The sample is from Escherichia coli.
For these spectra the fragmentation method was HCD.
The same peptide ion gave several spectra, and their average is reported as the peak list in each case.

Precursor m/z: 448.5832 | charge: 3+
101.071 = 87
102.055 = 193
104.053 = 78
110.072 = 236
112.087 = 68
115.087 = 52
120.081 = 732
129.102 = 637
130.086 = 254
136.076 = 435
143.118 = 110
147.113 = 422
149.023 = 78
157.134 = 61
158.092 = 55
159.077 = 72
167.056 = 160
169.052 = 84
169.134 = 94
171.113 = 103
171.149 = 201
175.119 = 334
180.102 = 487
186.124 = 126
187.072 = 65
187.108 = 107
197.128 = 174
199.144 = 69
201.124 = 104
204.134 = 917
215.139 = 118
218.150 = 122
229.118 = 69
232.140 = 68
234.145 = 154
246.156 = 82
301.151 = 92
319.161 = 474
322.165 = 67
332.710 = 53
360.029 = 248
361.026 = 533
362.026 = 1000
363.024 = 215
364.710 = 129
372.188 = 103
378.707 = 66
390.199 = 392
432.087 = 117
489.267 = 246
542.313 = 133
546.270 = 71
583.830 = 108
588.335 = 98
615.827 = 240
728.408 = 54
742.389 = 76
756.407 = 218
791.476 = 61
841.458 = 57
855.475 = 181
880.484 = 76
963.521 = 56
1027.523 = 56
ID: LM(ox)ERPIVVAN(deam)GK (0.99)
Theoretical neutral mass: 1342.7279 Da; Share of listed intensity explained: 45%; Backbone bonds with an ion: 10 of 11; Protein match: Uncharacterized protein YfgD (yfgD, P76569); Position in protein: 93-104; Protein's organism: Escherichia coli
Matched peaks: y2 = 204.134; y1-H2O = 129.102; y3 = 319.161; y1 = 147.113; y4 = 390.199; y1-NH3 = 130.086; y5 = 489.267; y11++ = 615.827; b6 = 756.407; Imm-E = 102.055; b7 = 855.475; b2-CH4SO = 197.128; y10++ = 542.313; y2-H2O = 186.124; y11-CH4SO++ = 583.830; y2-NH3 = 187.108; y4-H2O = 372.188; y6 = 588.335; y3-H2O = 301.151; Imm-M = 104.053; b4 = 546.270; Imm-R-NH3 = 112.087; b5++ = 322.165; b6++ = 378.707; b7-CH4SO = 791.476; a6 = 728.408